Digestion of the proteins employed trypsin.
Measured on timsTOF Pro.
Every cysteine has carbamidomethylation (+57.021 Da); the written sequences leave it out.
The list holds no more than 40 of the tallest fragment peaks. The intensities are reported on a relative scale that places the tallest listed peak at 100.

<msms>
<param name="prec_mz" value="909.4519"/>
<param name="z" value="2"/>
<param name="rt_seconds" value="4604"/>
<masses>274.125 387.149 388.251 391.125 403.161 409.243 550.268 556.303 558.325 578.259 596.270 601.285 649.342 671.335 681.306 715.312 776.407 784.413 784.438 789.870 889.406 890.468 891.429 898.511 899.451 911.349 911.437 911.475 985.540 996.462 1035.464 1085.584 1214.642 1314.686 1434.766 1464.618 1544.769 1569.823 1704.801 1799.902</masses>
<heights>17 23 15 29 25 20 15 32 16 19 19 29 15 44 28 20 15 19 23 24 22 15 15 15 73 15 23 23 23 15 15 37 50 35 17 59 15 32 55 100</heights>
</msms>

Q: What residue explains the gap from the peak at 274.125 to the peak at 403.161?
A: Here the gap is 129.036, a match for glutamate (E) with its residue mass of 129.043.

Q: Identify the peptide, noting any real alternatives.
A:
#1 ICETTQTSIIDFVYK | secure

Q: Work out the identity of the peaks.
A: b(2) at 274.125, int(CET) at 391.125, b(3) at 403.161, y(3) at 409.243, y(4) at 556.303, y(11)-NH3^2 at 649.342, y(5) at 671.335, b(6)-H2O at 715.312, y(6) at 784.413, y(9) at 1085.584, y(11) at 1314.686, y(13) at 1544.769, y(14) at 1704.801

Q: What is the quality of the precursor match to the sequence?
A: Expected m/z 909.4531; deviation -1.3 ppm.

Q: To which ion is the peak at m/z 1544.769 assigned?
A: m/z 1544.769: y(13), the last 13 residues (ETTQTSIIDFVYK), charge 1+.

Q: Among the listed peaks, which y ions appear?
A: y3, y4, y5, y6, y9, y11, y13 and y14.

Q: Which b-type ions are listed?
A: b2 and b3.